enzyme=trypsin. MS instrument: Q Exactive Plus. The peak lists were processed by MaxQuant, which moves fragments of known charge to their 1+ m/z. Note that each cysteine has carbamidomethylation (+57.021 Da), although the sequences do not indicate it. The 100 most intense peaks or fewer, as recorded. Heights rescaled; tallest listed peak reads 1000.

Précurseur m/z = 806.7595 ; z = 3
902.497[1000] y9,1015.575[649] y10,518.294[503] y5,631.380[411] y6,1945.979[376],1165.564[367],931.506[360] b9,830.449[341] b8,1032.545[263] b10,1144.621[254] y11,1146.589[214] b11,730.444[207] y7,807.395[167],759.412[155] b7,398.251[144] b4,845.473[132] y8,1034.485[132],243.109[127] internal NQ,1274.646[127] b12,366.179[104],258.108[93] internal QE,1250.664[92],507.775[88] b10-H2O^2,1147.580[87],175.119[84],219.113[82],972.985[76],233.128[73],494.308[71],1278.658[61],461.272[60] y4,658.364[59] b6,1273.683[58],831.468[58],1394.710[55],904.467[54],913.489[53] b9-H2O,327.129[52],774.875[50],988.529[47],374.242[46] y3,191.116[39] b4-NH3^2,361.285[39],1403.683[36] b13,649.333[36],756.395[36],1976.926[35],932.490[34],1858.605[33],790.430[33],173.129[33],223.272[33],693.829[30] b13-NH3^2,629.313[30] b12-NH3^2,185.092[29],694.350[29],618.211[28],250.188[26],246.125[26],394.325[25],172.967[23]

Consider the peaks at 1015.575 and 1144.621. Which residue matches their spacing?
That is a gap of 129.046, so it matches glutamate (E) (residue mass 129.043).

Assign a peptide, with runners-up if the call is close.
GALRPYTATTNQELGDVLGSNIK (0.99)

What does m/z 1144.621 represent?
m/z 1144.621 represents y11, namely the last 11 residues (ELGDVLGSNIK), charge 1+.

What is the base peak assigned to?
m/z 902.497 is due to y9, that is, the last 9 residues (GDVLGSNIK), charge 1+.